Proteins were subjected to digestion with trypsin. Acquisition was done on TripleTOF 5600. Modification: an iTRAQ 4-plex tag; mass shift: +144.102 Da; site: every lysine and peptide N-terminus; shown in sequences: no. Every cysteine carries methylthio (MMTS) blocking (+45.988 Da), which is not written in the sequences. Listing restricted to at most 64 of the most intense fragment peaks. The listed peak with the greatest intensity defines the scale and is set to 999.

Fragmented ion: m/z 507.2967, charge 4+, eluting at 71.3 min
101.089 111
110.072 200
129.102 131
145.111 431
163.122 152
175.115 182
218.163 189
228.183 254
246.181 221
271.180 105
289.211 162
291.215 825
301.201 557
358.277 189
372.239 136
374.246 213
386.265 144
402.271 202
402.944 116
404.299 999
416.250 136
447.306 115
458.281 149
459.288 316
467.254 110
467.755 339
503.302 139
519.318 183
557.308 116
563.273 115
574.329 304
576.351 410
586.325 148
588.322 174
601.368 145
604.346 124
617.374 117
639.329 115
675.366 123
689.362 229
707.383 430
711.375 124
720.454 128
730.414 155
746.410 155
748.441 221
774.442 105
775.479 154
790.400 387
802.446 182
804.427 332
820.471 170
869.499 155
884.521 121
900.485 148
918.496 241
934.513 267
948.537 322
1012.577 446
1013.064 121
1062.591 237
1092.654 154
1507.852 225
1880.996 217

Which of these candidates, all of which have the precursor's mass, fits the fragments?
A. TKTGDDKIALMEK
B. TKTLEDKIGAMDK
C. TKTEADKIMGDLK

Pick C, TKTEADKIMGDLK. Matched b and y ions stand at 1 for A, 1 for B and 12 for C.

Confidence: 0.99
Fragment ions: {"291.215": "y(1)", "404.299": "y(2)", "519.318": "y(3)", "576.351": "y(4)", "707.383": "y(5)", "820.471": "y(6)", "1092.654": "y(7)", "604.346": "y(8)++", "748.441": "b(4)", "934.513": "b(6)", "467.755": "b(6)++", "1507.852": "b(10)", "746.410": "y(11)-NH3++", "301.201": "b(3)-H2O++", "802.446": "b(5)-NH3", "218.163": "a(1)", "574.329": "internal-KTEA"}